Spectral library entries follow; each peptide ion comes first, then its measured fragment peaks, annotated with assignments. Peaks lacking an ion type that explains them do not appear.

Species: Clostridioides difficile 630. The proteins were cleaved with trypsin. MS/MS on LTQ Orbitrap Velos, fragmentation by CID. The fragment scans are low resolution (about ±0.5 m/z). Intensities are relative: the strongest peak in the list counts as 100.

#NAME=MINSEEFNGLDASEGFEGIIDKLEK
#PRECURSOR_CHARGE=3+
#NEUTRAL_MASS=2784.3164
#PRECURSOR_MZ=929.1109
m/z	RelativeIntensity	ion
826.2	10	y15^2+
848.1	11	y23^3+
911.3	26	y17^2+
915.6	4	y8
968.3	32	y18^2+
1041.8	52	y19^2+
1106.4	71	y20^2+
1171.0	37	y21^2+
1214.4	41	y22^2+
1248.8	4	y11
1271.4	100	y23^2+
1327.9	4	y24^2+
Conf.: 99%

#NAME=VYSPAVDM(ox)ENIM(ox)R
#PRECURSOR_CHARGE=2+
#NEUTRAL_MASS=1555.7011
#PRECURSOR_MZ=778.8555
m/z	RelativeIntensity	ion
350.1	3	b3
518.3	2	b5
549.3	2	y4
599.3	3	b6-H2O
604.4	100	y10^2+
617.3	7	b6
638.9	25	y11-H2O^2+
647.9	69	y11^2+
678.4	3	y5
729.3	2	y12^2+
732.4	2	b7
769.7	8	p-H2O^2+
825.4	6	y6
940.4	23	y7
941.4	6	y7 iso1
1039.6	9	y8
1040.5	3	y8 iso1
1110.5	3	y9
1207.6	13	y10
1208.6	6	y10 iso1
1235.5	2	b11
1294.6	7	y11
1295.6	3	y11 iso1
Conf.: 99%

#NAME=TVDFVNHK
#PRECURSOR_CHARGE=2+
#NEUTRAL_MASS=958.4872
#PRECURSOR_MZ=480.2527
m/z	RelativeIntensity	ion
173.1	30	a2
201.1	14	b2
316.1	9	b3
398.2	7	y3
429.9	8	y7^2+
435.3	4	a4
463.2	5	b4
471.5	42	p-H2O^2+
497.3	9	y4
644.4	17	y5
645.4	4	y5 iso1
741.4	5	y6-H2O
742.4	7	y6-NH3
759.4	100	y6
760.4	30	y6 iso1
Conf.: 98%

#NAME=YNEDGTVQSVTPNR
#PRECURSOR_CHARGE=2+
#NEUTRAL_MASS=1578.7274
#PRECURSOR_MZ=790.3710
m/z	RelativeIntensity	ion
386.2	37	y3
387.3	6	y3 iso1
487.3	100	y4
488.3	11	y4 iso1
522.2	8	b4
586.3	8	y5
673.3	38	y6
674.3	9	y6 iso1
761.3	8	b7-H2O
762.3	14	b7-NH3
779.5	8	b7
781.2	11	p-H2O^2+
801.4	24	y7
802.5	10	y7 iso1
889.4	8	b8-H2O
900.5	16	y8
901.5	6	y8 iso1
907.5	9	b8
1001.6	6	y9
1058.6	26	y10
1059.5	8	y10 iso1
1075.5	16	b10-H2O
1076.5	17	b10-NH3
1093.5	27	b10
1094.5	10	b10 iso1
1173.6	14	y11
1174.7	9	y11 iso1
1176.5	16	b11-H2O
1177.6	12	b11-H2O iso1
1194.5	23	b11
1195.6	10	b11 iso1
1302.6	8	y12
Conf.: 99%